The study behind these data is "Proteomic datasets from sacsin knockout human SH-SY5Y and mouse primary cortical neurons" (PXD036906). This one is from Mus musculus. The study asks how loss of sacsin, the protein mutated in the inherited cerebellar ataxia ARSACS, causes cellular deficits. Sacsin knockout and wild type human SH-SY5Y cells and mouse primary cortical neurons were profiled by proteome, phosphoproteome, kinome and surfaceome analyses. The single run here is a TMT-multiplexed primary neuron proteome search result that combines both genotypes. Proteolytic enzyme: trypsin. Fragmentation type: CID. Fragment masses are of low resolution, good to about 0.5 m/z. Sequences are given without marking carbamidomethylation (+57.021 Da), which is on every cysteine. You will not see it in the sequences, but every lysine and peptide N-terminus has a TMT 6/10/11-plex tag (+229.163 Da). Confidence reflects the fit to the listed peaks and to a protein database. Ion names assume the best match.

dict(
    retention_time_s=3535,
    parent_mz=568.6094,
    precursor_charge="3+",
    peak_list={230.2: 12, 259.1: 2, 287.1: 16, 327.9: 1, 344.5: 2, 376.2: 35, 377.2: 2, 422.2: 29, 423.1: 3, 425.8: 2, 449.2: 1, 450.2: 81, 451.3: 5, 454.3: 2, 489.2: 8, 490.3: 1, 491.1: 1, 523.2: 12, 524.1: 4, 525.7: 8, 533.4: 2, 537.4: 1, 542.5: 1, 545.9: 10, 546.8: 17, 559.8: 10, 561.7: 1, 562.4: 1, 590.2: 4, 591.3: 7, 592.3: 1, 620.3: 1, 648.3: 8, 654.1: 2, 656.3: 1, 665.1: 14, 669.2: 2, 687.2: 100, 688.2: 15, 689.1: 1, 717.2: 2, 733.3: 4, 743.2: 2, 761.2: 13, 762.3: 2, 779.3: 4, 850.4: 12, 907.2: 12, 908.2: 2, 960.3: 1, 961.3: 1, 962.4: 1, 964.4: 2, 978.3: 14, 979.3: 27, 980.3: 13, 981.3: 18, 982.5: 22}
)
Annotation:
| m/z | ion |
|---|---|
| 376.2 | y1 +K |
| 523.2 | y2 +F |
| 654.1 | y3 +M |
| 525.7 | b7^2 |
| 591.3 | b8^2 +M |
| 665.1 | b9^2 +F |
| 377.2 | y1 isotope |
| 524.1 | y2 isotope |
Possible peptides:
#1 SNQESDCMFK: 0.90
Modified residues: only the fixed ones; Chemical formula: C65[13C]8H116N16[15N]2O24S2; Calculated monoisotopic mass: 1702.8060 Da; Precursor error: +0.2 ppm; Matched intensity: 15%; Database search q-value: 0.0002; From protein: Glycerol-3-phosphate phosphatase (Pgp, Q8CHP8); Protein positions: 291-300; Organism: Mus musculus; Stretches of unproven order: S1-C7